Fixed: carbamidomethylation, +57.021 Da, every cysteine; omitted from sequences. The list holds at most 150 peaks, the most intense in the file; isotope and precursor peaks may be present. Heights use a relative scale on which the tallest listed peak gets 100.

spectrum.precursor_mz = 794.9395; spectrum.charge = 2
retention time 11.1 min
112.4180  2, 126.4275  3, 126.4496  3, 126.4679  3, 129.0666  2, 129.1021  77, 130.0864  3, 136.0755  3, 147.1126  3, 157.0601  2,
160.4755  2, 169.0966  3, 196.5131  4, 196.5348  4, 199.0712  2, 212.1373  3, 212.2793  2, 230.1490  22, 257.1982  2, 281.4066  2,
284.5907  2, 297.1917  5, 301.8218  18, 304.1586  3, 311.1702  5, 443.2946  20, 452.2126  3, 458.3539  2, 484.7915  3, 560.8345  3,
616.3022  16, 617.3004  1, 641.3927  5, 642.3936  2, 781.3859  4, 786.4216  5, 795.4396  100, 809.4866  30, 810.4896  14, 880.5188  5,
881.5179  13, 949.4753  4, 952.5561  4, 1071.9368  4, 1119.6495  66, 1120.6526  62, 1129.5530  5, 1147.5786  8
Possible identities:
- (-17.03)-QETKPAAAPAPTPAKK (very likely)
Modifications: cyclisation to pyroglutamate on the N-terminus
Molecular formula: C71H117N19O22
Theoretical neutral mass: 1587.8621 Da
Precursor error: +1.5 ppm
Bond coverage: 6 of 15
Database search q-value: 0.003
Neutral mass: 1587.864 Da
Explained peaks: 129.1021 (y1-H2O), 130.0864 (y1-NH3), 147.1126 (y1), 257.1982 (y2-H2O), 297.1917 (KPA internal), 311.1702 (PAAA internal), 443.2946 (y4), 452.2126 (b4-H2O), 641.3927 (y6), 642.3936 (y6 M+1), 786.4216 (p-NH3 2+), 809.4866 (y8), 810.4896 (y8 M+1), 880.5188 (y9), 1119.6495 (y12), 1120.6526 (y12 M+1), 1129.5530 (b12-NH3)

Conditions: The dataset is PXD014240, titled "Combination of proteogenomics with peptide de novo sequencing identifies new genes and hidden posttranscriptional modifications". The specimen is from Sordaria macrospora. Sample details: strain: R19027 (wild type); genotype: wild type; genome: PRJNA391581; material: mycelium; time: 7 days; medium: BMM liquid medium; method: trypsin digestion, pH 8. The protein sample was treated with trypsin for digestion.